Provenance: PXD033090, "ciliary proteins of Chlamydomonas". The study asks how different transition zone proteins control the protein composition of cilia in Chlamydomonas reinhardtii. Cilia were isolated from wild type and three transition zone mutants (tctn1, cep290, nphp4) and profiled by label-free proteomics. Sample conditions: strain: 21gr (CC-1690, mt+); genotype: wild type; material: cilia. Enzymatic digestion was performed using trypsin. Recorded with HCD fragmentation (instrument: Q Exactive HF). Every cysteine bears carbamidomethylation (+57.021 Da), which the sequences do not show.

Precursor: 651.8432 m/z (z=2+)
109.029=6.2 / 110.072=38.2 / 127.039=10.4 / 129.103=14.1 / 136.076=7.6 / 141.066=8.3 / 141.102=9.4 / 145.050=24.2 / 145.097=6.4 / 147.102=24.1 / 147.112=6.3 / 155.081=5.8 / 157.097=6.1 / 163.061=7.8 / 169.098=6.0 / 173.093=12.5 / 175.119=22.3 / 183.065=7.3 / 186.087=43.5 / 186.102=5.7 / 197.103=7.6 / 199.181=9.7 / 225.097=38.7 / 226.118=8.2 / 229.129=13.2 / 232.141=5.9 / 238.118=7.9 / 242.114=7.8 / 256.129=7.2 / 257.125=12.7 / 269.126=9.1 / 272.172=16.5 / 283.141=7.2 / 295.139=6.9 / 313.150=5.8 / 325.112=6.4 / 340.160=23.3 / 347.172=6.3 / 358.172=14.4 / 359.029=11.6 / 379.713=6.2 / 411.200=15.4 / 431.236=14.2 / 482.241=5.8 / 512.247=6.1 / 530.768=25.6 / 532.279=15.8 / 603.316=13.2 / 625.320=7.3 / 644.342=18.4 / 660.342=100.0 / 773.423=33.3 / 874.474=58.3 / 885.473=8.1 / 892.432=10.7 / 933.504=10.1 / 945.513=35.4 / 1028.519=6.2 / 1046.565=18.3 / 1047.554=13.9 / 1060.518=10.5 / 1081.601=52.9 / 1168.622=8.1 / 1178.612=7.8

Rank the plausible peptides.
GGAATATLGATGAAGR
Match confidence: very strong, 99%
Competing matches: none

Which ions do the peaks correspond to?
internal AT-28 145.097 | internal AT-18 155.081 | internal AT 173.093 | y1 175.119 | b3 186.087 | a4 229.129 | y2 232.141 | b4 257.125 | b5-18 340.160 | b5 358.172 | b6-18 411.200 | y5 431.236 | b7-18 512.247 | y6 532.279 | y7 603.316 | y8 660.342 | y9 773.423 | y10 874.474 | y11 945.513 | y12 1046.565

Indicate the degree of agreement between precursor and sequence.
Since the calculated m/z is 651.8417, the error works out to +2.4 ppm.